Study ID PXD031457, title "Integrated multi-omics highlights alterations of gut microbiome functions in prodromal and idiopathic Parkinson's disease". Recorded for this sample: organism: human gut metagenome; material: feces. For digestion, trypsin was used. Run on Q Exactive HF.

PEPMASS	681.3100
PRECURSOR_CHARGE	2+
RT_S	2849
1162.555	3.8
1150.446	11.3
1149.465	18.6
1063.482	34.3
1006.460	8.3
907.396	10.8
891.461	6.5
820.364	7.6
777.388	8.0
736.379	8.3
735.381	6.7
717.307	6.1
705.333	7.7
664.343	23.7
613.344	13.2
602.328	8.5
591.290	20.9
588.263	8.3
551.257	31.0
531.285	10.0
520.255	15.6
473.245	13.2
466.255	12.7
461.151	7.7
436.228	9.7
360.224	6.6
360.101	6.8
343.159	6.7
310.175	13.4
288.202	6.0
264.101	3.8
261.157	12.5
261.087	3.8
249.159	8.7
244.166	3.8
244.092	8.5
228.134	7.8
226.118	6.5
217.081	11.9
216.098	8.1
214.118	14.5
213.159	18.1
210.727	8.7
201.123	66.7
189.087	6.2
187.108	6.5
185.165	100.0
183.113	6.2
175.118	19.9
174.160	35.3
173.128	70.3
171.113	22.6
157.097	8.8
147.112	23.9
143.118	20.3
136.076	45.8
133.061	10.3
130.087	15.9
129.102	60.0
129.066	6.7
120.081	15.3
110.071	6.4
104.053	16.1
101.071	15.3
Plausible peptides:
1. VIDTTDEDYYK - 0.99
Modifications: none
Calculated mass: 1360.6034 Da
Order not shown by the fragments: V1-I2, D3-D6
Peak annotations:
185.165 → a(2)
129.102 → y(1)-H2O
136.076 → imm. Y
147.112 → y(1)
1149.465 → y(9)
213.159 → b(2)
130.087 → y(1)-NH3
310.175 → y(2)
473.245 → y(3)
588.263 → y(4)
461.151 → internal TDED
360.101 → internal DED
717.307 → y(5)